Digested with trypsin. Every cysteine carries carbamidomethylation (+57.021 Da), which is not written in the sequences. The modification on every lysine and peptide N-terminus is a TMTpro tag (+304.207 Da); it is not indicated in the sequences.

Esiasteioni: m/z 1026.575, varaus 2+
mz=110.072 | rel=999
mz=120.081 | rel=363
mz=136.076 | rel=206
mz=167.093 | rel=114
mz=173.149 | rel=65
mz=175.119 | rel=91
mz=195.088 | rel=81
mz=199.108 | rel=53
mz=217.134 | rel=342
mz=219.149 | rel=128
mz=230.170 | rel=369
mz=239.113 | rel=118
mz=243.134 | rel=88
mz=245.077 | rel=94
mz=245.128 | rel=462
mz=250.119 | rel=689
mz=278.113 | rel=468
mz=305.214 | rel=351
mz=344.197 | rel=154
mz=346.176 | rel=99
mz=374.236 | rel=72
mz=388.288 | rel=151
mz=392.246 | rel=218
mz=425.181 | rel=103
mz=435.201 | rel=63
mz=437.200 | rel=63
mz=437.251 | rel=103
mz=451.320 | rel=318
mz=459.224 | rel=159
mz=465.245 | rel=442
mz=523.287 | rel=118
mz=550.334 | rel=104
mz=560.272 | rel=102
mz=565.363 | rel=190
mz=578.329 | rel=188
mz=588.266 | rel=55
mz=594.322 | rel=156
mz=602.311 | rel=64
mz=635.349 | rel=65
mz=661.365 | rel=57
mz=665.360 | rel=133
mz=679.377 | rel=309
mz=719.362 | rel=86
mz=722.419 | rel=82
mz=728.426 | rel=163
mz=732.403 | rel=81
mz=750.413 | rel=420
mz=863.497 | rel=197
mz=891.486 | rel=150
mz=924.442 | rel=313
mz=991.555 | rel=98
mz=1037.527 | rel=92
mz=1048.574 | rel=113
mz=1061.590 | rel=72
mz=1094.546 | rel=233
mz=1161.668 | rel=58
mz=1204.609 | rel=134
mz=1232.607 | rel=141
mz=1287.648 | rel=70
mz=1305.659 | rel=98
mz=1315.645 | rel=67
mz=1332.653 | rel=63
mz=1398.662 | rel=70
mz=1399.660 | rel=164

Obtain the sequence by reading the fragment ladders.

The precursor ion (m/z 1026.575, charge 2+) has a neutral mass of 2051.135 Da.

The y series is read from the C-terminus and starts from water plus a proton (19.018):
y1 451.320: +432.302 = K(+304.21)
y2 565.363: +114.043 = N
y3 728.426: +163.063 = Y
y4 891.486: +163.060 = Y
y6 1061.590: +170.104 = a gap that may be A + V, or G + L/I (this step gives no order)
Gap from the last y ion to MH+: 990.55 = a gap that this step does not resolve

b ladder from the N-terminus, baseline proton = 1.007:
b1 465.245: +464.238 = C(+57.02) with the terminal +304.21
b2 578.329: +113.084 = L/I
b3 679.377: +101.048 = T
b4 750.413: +71.036 = A
b5 863.497: +113.084 = L/I
b6 991.555: +128.058 = Q
b7 1048.574: +57.019 = G
b8 1161.668: +113.094 = L/I

This spectrum was matched to CLTALQGLYYNK, which has a computed mass of 2051.137 Da. Note that the steps do not separate L from I.

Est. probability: 99%
Peaks accounted for:
136.08  imm. Y
305.21  tag ion
437.25  a1+
451.32  y1+
465.25  b1+
550.33  a2+
565.36  y2+
578.33  b2+
661.37  b3-H2O+
679.38  b3+
722.42  a4+
728.43  y3+
732.40  b4-H2O+
750.41  b4+
863.50  b5+
891.49  y4+
991.56  b6+
1048.57  b7+
1061.59  y6+
1161.67  b8+